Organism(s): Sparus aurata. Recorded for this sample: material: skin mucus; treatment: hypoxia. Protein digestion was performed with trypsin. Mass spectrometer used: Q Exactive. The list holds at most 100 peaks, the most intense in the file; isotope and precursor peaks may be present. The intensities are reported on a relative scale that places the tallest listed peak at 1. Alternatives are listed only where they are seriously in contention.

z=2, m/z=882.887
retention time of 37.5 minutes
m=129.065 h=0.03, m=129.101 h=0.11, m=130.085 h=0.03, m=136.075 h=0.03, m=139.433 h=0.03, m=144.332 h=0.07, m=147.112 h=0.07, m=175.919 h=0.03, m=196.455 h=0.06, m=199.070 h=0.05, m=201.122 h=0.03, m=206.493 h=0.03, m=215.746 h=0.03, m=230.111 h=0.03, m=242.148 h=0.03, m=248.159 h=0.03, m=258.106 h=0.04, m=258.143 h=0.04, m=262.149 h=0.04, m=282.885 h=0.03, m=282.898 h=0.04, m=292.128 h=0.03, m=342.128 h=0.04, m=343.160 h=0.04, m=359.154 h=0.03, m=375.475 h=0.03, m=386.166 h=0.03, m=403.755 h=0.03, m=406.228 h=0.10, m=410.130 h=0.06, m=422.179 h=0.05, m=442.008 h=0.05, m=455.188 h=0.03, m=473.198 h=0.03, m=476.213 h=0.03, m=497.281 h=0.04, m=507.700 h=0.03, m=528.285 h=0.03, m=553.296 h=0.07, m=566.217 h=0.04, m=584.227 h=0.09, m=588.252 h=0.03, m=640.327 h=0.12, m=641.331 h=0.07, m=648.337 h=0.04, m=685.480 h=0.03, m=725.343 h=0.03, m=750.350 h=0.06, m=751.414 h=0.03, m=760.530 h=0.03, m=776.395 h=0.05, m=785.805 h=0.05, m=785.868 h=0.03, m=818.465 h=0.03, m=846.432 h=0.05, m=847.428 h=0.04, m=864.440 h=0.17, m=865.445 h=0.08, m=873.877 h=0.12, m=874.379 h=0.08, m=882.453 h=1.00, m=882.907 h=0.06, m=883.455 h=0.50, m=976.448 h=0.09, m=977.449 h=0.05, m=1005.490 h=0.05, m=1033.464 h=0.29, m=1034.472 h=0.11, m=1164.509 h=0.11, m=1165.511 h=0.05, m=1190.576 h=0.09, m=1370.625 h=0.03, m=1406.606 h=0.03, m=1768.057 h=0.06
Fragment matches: 262.149 y2+ +SR; 422.179 y3+ +C(+57.02); 750.350 y7+; 976.448 y9+ +PE; 1033.464 y10+ +G; 1164.509 y11+ +M; 1406.606 y13+ +NQ; 258.106 b2+ +QE; 359.154 b3+ +T; 473.198 b4+ +N; 342.128 b3-NH3+; 455.188 b4-H2O+; 584.227 b5-NH3+; 230.111 a2+; 873.877 prec-H2O++; 874.379 prec-H2O++ 13C; 977.449 y9+ 13C; 1034.472 y10+ 13C; 1165.511 y11+ 13C
Peptide: QETNQMGPEGGTLC(+57.02)SR - confident, 99%
Formula: C68H113N23O28S2
Matched intensity: 25%
Cleavages seen: 9 of 15
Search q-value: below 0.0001
Protein match: Ankyrin 3 (ANK3, A0A671XW42)
Location: 1035-1050
Protein's organism: Sparus aurata
Neutral mass: 1763.759 Da